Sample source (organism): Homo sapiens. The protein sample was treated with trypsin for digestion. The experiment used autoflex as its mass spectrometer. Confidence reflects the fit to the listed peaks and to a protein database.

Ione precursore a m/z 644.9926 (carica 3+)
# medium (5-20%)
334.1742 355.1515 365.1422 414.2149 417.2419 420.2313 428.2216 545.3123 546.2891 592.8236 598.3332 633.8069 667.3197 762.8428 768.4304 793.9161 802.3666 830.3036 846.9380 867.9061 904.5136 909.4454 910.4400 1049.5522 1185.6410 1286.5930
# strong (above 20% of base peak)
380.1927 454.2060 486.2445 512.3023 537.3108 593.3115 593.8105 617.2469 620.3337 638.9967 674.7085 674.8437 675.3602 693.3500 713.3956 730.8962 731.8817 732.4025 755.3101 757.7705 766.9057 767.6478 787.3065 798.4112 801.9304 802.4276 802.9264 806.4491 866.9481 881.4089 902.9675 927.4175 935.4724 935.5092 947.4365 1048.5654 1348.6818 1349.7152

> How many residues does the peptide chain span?
It contains 16 residues.

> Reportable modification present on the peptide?
The answer is yes: deamidation on Q10.

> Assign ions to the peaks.
- y3, 417.2419
- y4, 546.2891
- y5, 693.3500
- y6, 806.4491
- y7, 935.4724
- y8, 1048.5654
- y9, 1185.6410
- y9++, 593.3115
- y10, 1348.6818
- y10++, 674.8437
- y12++, 766.9057
- y13++, 802.4276
- y14++, 866.9481
- y13-NH3++, 793.9161
- p-H2O+++, 638.9967
- internal-HLQ[+0.9840], 380.1927
- internal-IYH, 414.2149
- y13++ 13C, 802.9264

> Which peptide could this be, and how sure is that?
EAEAAIYHLQ[+0.9840]LFEELR
Confidence: 99%
Also possible: none

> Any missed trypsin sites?
No missed cleavages.

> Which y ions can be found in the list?
y3, y4, y5, y6, y7, y8, y9, y10, y12, y13 and y14.